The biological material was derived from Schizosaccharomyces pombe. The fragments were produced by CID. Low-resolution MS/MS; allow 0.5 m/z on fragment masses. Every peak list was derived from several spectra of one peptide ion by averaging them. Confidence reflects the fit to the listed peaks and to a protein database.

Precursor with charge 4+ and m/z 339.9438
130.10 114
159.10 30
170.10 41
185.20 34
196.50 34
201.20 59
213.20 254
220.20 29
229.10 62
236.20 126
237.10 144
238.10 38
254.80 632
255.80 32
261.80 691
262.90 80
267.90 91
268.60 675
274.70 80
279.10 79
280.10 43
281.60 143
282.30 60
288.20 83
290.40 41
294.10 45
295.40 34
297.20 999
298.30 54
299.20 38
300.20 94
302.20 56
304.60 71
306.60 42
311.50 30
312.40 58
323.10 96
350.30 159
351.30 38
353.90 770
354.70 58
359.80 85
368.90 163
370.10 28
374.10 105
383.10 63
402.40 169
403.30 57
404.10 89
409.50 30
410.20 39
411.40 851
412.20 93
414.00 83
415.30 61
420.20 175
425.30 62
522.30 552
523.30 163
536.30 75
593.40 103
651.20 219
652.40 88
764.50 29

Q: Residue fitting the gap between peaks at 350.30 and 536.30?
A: The gap comes to 186.00. The residue that fits is tryptophan (W), residue mass 186.08.

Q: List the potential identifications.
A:
  VHIWDIAPHLR (very high, 99%)

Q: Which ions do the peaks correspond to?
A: 159.10 -> W immonium | 213.20 -> y3 2+ | 236.20 -> y6 3+ | 237.10 -> b2 | 261.80 -> y4 2+ | 268.60 -> b4 2+ | 288.20 -> y2 | 297.20 -> y5 2+ | 350.30 -> b3 | 351.30 -> b3 iso1 | 353.90 -> y6 2+ | 402.40 -> y7-H2O 2+ | 411.40 -> y7 2+ | 420.20 -> y10 3+ | 425.30 -> y3 | 522.30 -> y4 | 523.30 -> y4 iso1 | 536.30 -> b4 | 593.40 -> y5 | 651.20 -> b5 | 764.50 -> b6